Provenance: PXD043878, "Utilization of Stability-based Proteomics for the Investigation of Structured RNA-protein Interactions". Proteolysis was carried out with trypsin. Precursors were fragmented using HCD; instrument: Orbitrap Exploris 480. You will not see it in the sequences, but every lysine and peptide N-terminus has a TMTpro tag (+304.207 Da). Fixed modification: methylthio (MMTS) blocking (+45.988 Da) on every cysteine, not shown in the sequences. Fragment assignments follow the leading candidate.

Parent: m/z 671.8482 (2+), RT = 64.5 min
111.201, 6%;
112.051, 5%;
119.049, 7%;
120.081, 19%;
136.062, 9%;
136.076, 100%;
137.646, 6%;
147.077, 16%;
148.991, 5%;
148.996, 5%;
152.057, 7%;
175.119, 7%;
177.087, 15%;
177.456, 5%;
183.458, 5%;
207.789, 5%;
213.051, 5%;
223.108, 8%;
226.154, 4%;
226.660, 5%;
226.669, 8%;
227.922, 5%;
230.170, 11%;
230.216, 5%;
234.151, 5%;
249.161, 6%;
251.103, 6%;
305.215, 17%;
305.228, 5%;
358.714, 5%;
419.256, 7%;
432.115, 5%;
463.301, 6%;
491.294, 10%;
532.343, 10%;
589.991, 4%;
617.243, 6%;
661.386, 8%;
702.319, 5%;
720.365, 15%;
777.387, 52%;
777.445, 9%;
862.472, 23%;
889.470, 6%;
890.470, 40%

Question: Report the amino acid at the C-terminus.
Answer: Residue: alanine (A).

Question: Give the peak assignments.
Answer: y2 (177.087), b1 (491.294), b4 (720.365), b5 (777.387), b6 (890.470), a1 (463.301), a6 (862.472), internal YS-28 (223.108), internal YS (251.103), immonium Y (136.076), intact tag (305.215)

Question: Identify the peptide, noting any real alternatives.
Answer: WGGDGLLYSA
Confidence: firm, 98%

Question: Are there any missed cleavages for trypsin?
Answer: Zero.